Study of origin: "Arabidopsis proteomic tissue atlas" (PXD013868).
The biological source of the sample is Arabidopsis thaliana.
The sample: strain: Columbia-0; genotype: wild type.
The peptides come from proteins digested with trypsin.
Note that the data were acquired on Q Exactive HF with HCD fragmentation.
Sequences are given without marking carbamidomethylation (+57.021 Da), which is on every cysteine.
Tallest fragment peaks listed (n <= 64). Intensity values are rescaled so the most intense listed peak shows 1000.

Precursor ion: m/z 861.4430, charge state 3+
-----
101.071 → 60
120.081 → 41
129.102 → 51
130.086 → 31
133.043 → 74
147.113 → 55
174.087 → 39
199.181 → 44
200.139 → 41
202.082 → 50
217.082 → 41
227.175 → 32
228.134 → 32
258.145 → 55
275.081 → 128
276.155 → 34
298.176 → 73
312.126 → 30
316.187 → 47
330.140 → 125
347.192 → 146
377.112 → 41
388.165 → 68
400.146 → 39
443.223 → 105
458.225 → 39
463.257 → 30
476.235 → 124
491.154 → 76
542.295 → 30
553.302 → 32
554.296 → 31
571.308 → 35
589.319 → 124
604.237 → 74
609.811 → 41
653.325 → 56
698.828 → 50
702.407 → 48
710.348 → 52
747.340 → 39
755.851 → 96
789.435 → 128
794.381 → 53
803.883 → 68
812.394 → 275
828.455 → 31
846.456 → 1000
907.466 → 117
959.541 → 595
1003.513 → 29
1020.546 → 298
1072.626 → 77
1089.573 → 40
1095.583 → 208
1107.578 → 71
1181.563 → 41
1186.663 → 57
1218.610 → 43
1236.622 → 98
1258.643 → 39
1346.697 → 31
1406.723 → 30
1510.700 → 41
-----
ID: NSQLVDHLLSECNLIGSILEAEK
Confidence: 0.99
Mods: only the fixed ones | Precursor mass error: +0.5 ppm | Matched intensity: 86% | Cleavages seen: 20 of 22
Ions assigned:
ion	m/z
y1	147.113
y2	276.155
y3	347.192
y4	476.235
y5	589.319
y6	702.407
y7	789.435
y8	846.456
y9	959.541
y10	1072.626
y11	1186.663
y12	1346.697
b2	202.082
b3	330.140
b4	443.223
b5	542.295
b7	794.381
b8	907.466
b9	1020.546
b10	1107.578
b10^2+	554.296
b11	1236.622
b12^2+	698.828
b13	1510.700
b13^2+	755.851
b14^2+	812.394
b22^2+	1218.610
y1-18	129.102
y1-17	130.086
y2-18	258.145
y4-18	458.225
y5-18	571.308
b3-18	312.126
b9-17	1003.513
b10-18	1089.573
b11-18^2+	609.811
b13-17^2+	747.340
b14-17^2+	803.883
a2	174.087
int LL-28	199.181
int NL-28	200.139
int SE	217.082
int LL	227.175
int NL	228.134
int CN	275.081
int SEC	377.112
int CNL	388.165
int SECN	491.154
imm(Q)	101.071
imm(C(cam))	133.043